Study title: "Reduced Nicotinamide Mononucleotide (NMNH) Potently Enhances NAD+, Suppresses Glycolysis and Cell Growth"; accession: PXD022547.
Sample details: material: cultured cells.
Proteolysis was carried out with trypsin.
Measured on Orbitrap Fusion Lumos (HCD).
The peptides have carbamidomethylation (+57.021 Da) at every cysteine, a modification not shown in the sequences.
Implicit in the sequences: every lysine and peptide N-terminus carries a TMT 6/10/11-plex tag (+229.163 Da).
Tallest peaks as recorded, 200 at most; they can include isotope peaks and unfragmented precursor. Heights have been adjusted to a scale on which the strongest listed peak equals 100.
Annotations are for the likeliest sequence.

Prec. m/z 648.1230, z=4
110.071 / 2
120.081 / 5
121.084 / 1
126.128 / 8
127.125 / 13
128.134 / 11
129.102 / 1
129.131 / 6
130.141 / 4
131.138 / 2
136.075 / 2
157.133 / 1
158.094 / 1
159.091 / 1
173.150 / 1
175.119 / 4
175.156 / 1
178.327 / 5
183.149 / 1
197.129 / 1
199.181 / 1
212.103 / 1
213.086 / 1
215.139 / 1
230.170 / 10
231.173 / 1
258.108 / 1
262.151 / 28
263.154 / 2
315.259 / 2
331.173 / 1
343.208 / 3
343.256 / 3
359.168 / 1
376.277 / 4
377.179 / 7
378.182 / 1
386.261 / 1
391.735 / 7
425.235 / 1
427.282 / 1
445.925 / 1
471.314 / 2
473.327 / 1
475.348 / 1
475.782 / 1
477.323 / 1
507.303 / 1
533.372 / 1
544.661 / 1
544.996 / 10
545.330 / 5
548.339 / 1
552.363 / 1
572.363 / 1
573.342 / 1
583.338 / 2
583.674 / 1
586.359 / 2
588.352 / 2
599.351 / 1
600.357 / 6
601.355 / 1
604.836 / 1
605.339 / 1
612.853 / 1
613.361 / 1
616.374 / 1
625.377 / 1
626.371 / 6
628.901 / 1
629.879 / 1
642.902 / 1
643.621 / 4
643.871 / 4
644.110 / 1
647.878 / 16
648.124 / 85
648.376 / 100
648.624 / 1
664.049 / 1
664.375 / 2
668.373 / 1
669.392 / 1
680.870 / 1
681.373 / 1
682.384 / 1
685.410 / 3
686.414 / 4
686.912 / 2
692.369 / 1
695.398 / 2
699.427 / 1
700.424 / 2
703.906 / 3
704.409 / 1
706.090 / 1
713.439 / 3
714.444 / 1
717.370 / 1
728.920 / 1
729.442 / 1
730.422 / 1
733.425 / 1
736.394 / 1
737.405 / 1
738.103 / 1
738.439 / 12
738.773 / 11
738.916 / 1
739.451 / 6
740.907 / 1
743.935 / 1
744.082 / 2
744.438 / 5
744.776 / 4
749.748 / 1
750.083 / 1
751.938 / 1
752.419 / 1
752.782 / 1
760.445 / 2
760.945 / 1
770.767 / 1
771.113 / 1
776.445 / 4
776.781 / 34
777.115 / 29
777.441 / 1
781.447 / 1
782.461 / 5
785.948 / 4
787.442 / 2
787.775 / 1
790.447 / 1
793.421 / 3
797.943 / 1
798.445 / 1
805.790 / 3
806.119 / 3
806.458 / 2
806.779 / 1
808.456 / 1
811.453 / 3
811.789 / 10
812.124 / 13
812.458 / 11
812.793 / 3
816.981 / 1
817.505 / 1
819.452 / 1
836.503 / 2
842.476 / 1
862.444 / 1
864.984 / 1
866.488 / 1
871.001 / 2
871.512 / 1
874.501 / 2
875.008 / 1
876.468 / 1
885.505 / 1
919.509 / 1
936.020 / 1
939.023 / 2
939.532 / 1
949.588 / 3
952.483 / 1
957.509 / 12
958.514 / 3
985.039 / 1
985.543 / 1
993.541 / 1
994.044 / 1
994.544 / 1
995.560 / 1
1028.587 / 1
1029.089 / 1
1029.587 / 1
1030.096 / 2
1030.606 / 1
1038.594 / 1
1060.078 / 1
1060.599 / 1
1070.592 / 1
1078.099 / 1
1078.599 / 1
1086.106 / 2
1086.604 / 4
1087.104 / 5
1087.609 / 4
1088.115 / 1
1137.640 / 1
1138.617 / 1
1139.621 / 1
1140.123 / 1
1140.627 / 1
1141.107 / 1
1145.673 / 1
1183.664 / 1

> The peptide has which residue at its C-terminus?
The residue is arginine (R).

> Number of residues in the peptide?
It contains 16 residues.

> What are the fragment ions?
175.119 y1 +R, 262.151 y2 +S, 377.179 y3 +N[Deamidated], 425.235 y5^2 +KD, 445.925 y7^3 +KE, 703.906 y8^2 +A, 760.445 y9^2 +L, 507.303 y9^3, 816.981 y10^2 +L, 544.996 y10^3, 874.501 y11^2 +D, 583.338 y11^3, 939.023 y12^2 +E, 995.560 y13^2 +L, 664.049 y13^3, 1060.078 y14^2 +E, 749.748 y15^3 +Q, 343.256 b1 +I, 471.314 b2 +Q, 600.357 b3 +E, 713.439 b4 +L, 842.476 b5 +E, 957.509 b6 +D, 1070.592 b7 +L, 738.439 b13^3, 776.781 b14^3 +N[Deamidated], 805.790 b15^3 +S, 158.094 y1-17, 359.168 y3-18, 695.398 y8-17^2, 751.938 y9-17^2, 315.259 a1, 572.363 a3, 643.621 precursor-18^4, 643.871 precursor-17^4, 648.124 precursor^4, 258.108 int(QE), 230.170 tag ion, 126.128 reporter, 127.125 reporter, 128.134 reporter, 129.131 reporter, 130.141 reporter, 131.138 reporter, 231.173 tag ion iso1, 263.154 y2 iso1, 378.182 y3 iso1, 545.330 y10^3 iso1, 583.674 y11^3 iso1, 601.355 b3 iso1, 648.376 precursor^4 iso1, 648.624 precursor^4 iso2, 704.409 y8^2 iso1, 714.444 b4 iso1, 738.773 b13^3 iso1, 750.083 y15^3 iso1, 760.945 y9^2 iso1, 777.115 b14^3 iso1, 806.119 b15^3 iso1, 806.458 b15^3 iso2, 875.008 y11^2 iso1, 939.532 y12^2 iso1, 958.514 b6 iso1

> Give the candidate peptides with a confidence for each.
IQELEDLLAKEKDN[Deamidated]SR
Conf.: 99%

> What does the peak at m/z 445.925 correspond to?
m/z 445.925 is identified as y7^3, representing the last 7 residues (KEKDNSR), charge 3+.

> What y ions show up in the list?
y1, y2, y3, y5, y7, y8, y9, y10, y11, y12, y13, y14 and y15.

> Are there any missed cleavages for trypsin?
2, C-terminal to K10 and K12.